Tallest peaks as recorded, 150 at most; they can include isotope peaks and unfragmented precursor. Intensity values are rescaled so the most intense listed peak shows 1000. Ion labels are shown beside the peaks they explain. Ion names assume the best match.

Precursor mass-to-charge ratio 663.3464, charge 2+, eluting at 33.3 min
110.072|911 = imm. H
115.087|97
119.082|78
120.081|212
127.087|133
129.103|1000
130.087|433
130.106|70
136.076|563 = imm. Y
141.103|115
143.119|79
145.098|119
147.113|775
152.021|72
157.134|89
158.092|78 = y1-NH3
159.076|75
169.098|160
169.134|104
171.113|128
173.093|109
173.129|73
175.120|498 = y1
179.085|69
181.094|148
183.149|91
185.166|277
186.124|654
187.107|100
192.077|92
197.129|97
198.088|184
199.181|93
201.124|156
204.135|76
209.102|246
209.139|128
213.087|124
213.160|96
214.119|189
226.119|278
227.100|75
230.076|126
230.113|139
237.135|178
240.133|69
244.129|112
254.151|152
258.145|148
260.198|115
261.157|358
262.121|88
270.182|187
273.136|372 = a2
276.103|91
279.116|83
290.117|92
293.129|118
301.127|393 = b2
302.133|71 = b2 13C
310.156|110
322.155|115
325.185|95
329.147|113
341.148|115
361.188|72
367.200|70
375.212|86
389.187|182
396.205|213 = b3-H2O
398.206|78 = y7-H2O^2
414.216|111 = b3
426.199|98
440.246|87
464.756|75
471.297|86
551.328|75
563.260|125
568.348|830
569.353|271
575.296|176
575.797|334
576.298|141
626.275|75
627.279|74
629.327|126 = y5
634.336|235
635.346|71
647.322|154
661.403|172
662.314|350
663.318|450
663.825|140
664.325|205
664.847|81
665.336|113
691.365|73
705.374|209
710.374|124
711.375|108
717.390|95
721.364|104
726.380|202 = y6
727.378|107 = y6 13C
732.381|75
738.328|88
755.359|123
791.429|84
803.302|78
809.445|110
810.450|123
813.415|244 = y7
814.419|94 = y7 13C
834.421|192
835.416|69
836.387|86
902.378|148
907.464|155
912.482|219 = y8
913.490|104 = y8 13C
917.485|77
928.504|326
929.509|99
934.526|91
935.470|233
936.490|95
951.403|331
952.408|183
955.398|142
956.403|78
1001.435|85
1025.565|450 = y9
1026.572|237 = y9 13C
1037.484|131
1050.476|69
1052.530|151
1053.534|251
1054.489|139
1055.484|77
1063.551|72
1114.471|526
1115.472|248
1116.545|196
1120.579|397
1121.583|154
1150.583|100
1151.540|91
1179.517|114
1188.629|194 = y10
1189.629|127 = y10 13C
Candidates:
  HYLVSPPEIDR (0.99)
Elemental formula: C60H92N16O18; Precursor mass error: +0.5 ppm; Matched intensity: 20%; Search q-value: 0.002; Measured neutral mass: 1324.678 Da; Specificity: one end was not made by the enzyme

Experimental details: Digestion was done with trypsin. Fragmentation | HCD.